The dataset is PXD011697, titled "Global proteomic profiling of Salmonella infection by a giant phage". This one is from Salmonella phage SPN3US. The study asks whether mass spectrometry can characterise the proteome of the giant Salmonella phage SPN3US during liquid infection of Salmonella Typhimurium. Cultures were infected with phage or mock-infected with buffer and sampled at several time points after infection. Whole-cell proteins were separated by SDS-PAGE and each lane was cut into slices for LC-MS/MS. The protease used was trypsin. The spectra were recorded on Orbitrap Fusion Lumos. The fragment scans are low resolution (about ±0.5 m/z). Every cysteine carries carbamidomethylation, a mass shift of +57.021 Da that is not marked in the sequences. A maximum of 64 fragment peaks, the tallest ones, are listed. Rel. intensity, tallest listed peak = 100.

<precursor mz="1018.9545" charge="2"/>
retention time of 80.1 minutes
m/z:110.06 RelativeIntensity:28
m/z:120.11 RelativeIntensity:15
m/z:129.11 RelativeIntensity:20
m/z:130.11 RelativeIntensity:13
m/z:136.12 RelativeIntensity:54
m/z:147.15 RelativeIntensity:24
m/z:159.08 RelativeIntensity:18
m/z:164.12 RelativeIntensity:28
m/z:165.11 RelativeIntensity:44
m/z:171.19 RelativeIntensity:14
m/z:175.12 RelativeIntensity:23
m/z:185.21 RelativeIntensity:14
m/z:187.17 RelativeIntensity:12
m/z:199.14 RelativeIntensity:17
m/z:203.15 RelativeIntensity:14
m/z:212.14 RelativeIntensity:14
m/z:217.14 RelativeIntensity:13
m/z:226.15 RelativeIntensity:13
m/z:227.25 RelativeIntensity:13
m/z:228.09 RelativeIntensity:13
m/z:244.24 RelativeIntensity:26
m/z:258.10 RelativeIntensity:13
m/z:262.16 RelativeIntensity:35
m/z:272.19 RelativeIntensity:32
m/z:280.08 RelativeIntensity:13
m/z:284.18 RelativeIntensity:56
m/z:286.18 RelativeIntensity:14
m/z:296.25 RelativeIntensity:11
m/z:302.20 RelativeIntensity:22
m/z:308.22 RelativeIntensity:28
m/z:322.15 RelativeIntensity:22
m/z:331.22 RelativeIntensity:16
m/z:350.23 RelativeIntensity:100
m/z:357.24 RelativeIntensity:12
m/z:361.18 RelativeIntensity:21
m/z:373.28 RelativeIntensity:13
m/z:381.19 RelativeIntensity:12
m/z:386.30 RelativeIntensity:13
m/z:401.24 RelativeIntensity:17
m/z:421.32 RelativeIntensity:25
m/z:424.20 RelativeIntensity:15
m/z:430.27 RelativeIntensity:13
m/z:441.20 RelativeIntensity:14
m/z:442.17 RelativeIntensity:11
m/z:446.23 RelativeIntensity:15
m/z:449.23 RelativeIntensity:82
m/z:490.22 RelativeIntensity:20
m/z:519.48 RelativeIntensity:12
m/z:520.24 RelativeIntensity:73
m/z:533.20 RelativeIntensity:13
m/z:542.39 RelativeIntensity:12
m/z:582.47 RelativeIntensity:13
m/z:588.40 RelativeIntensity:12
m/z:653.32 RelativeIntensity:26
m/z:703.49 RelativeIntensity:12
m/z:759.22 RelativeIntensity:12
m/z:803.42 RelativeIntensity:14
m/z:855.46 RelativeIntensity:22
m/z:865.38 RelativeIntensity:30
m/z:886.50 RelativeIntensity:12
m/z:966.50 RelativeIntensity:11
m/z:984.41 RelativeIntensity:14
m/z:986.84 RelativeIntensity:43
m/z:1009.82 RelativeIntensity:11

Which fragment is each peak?
147.15 is y1, 262.16 is y2, 361.18 is y3, 490.22 is y4, 653.32 is y5, 855.46 is y7, 984.41 is y8, 164.12 is b1, 350.23 is b2, 449.23 is b3, 520.24 is b4, 803.42 is b6, 966.50 is b7, 129.11 is y1-H2O, 322.15 is a2, 421.32 is a3, 1009.82 is precursor-H2O++, 110.06 is imm(H), 159.08 is imm(W)

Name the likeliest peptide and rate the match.
(+26)-HWVAPWYSESDYEVDK
How sure: strong, 85%
Also possible: anything else (very weak, 15%)

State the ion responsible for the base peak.
m/z 350.23 is identified as b2, representing the first 2 residues (HW), charge 1+.